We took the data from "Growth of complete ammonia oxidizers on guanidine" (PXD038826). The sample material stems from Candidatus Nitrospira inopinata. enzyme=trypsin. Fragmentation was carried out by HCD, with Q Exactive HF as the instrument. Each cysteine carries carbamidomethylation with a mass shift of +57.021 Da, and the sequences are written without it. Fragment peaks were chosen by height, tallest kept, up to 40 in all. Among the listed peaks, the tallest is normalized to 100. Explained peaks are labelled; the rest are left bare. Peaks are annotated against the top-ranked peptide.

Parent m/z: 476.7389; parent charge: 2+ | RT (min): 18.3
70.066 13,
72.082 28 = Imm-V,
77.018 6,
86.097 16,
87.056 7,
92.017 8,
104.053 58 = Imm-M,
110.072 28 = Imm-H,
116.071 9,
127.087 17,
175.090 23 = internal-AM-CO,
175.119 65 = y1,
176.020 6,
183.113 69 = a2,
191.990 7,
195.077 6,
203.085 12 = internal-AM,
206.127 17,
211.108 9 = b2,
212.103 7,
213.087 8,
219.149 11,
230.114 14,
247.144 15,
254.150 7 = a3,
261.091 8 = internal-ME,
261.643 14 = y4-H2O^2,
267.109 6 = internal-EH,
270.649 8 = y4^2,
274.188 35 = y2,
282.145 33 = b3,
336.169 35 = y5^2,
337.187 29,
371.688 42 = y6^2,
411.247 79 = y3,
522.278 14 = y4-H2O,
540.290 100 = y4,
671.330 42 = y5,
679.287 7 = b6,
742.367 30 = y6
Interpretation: (-17.03)-QVAMEHVR - confident, 99%
Modified residues: cyclisation to pyroglutamate on the N-terminus | Molecular formula: C40H65N13O12S | Matched intensity: 79% | Bond coverage: 6 of 7 | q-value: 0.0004 | From protein: Putative Quinol-cytochrome c reductase, FeS subunit, modulated with PRC-barrel (Modular protein) (NITINOP_1591, A0A0S4KVP6) | Residues: 46-53 | Species: Candidatus Nitrospira